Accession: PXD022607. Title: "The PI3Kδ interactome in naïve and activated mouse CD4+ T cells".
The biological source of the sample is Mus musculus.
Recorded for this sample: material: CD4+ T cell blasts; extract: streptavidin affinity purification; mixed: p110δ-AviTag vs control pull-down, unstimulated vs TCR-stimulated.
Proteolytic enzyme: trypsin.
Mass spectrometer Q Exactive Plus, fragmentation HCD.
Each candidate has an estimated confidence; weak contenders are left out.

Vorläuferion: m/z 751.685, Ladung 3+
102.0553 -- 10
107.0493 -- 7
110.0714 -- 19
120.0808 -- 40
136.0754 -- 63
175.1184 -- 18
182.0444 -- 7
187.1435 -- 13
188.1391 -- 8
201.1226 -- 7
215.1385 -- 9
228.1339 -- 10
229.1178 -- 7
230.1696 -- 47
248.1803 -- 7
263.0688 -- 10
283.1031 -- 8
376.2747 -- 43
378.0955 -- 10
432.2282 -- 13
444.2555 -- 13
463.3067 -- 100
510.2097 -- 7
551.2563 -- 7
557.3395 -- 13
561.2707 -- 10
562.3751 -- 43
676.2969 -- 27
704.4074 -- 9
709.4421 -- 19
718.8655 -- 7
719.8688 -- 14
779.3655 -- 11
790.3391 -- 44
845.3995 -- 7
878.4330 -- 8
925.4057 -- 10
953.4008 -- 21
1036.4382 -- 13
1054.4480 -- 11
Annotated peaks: 102.0553 (Imm-E) | 120.0808 (Imm-F) | 136.0754 (Imm-Y) | 187.1435 (int. TL-28) | 201.1226 (int. LD-28) | 215.1385 (int. TL) | 229.1178 (int. LD) | 230.1696 (tag ion) | 263.0688 (int. DM(ox)) | 376.2747 (y1) | 378.0955 (int. DDM(ox)) | 432.2282 (b2) | 463.3067 (y2) | 561.2707 (b3) | 562.3751 (y3) | 676.2969 (b4) | 709.4421 (y4) | 790.3391 (b5) | 925.4057 (a6) | 953.4008 (b6) | 1036.4382 (b7-18) | 1054.4480 (b7)
Peptide call: (tmt)-SDEDNYTLDDM(ox)FVSK(tmt)
Estimated confidence: high
Alternatives: none found
Modifications: a TMT 6/10/11-plex tag on the N-terminus, oxidation on M11 and a TMT 6/10/11-plex tag on K15
Formula: C91[13C]8H151N19[15N]2O36S
Calculated monoisotopic mass: 2252.0560 Da
Intensity explained: 76%
Source protein: CWF19-like protein 2 (Cwf19l2, Q8BG79)
Residues: 622-636
Organism: Mus musculus